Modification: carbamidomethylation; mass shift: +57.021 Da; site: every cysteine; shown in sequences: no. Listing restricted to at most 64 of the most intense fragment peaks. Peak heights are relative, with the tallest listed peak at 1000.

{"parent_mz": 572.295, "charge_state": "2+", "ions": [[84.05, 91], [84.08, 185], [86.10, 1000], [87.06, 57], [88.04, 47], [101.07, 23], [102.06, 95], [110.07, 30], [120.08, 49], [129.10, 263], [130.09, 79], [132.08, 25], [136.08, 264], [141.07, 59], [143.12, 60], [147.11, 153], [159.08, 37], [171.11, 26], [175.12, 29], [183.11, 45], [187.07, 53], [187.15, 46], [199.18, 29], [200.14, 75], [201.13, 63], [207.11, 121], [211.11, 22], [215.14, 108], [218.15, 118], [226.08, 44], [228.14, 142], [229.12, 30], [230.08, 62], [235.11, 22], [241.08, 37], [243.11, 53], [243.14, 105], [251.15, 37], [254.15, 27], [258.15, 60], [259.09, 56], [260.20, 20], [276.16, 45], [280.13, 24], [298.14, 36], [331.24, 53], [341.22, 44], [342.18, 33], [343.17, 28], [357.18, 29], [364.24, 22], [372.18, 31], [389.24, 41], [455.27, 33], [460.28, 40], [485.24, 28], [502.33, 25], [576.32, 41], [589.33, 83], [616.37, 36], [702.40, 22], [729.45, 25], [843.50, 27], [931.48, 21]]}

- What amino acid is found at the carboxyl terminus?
  K = lysine.

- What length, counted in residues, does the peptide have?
  Residues: 10.

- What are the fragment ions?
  {"y1+": 147.11, "y2+": 218.15, "y3+": 331.24, "y4+": 460.28, "y5+": 589.33, "y6+": 702.40, "y8+": 931.48, "y1-H2O+": 129.10, "y1-NH3+": 130.09, "y2-H2O+": 200.14, "y2-NH3+": 201.13, "int(IDN)": 343.17, "int(NIE)": 357.18, "int(IEE)": 372.18, "imm E-H2O": 84.05, "imm K-NH3": 84.08, "imm L/I": 86.10, "imm N": 87.06, "imm D": 88.04, "imm E": 102.06}

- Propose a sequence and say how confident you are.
  (+42.01)-GIDNIEEIAK
Reliability: 0.99
Other contenders: none

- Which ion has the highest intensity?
  m/z 86.10 corresponds to imm L/I, i.e. the immonium ion of leucine or isoleucine.

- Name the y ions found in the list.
  y1, y2, y3, y4, y5, y6 and y8.

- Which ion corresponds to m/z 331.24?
  You are looking at y3+ at m/z 331.24, which corresponds to the last 3 residues (IAK), charge 1+.